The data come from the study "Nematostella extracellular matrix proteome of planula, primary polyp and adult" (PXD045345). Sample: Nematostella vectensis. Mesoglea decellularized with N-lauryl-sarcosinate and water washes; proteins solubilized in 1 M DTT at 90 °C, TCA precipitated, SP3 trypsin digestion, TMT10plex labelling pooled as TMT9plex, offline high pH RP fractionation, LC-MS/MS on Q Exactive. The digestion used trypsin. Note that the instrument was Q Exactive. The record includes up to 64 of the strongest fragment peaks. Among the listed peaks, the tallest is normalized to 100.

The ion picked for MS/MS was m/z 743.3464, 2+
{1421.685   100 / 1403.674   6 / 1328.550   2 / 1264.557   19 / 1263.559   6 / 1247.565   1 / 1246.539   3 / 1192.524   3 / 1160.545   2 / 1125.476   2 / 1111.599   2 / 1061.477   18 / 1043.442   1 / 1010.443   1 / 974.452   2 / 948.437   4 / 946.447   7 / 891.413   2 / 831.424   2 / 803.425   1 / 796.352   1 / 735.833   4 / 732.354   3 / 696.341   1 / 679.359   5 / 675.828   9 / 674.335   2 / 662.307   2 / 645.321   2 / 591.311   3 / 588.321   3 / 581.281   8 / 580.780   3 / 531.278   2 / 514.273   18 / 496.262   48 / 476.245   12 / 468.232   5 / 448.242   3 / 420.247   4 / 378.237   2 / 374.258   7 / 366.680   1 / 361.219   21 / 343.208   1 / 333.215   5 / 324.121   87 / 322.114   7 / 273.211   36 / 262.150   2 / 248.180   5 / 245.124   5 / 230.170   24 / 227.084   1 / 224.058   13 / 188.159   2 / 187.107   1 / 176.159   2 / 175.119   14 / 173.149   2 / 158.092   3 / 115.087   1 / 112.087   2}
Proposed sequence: [+229.1629]-MSM[+15.9949]NSVDDVSR [0.80] / [+229.1629]-M[+15.9949]SMNSVDDVSR [0.10]
Species: Nematostella vectensis
Fragment annotation (top candidate):
{1421.685   100 = ? / 1403.674   6 = ? / 1328.550   2 = ? / 1264.557   19 = ? / 1263.559   6 = ? / 1247.565   1 = ? / 1246.539   3 = ? / 1192.524   3 = ? / 1160.545   2 = b9-CH4SO / 1125.476   2 = b8 / 1111.599   2 = ? / 1061.477   18 = y10-CH4SO / 1043.442   1 = ? / 1010.443   1 = b7 / 974.452   2 = y9-CH4SO / 948.437   4 = ? / 946.447   7 = b7-CH4SO / 891.413   2 = y8 / 831.424   2 = b6-CH4SO / 803.425   1 = ? / 796.352   1 = b5 / 735.833   4 = ? / 732.354   3 = b5-CH4SO / 696.341   1 = ? / 679.359   5 = ? / 675.828   9 = ? / 674.335   2 = ? / 662.307   2 = ? / 645.321   2 = b4-CH4SO / 591.311   3 = ? / 588.321   3 = ? / 581.281   8 = ? / 580.780   3 = ? / 531.278   2 = b3-CH4SO / 514.273   18 = ? / 496.262   48 = ? / 476.245   12 = y4 / 468.232   5 = ? / 448.242   3 = b2 / 420.247   4 = a2 / 378.237   2 = ? / 374.258   7 = ? / 366.680   1 = ? / 361.219   21 = y3 / 343.208   1 = y3-H2O / 333.215   5 = a1 / 324.121   87 = ? / 322.114   7 = ? / 273.211   36 = ? / 262.150   2 = y2 / 248.180   5 = ? / 245.124   5 = y2-NH3 / 230.170   24 = intact tag / 227.084   1 = ? / 224.058   13 = ? / 188.159   2 = ? / 187.107   1 = ? / 176.159   2 = ? / 175.119   14 = y1 / 173.149   2 = ? / 158.092   3 = y1-NH3 / 115.087   1 = ? / 112.087   2 = immonium R-NH3}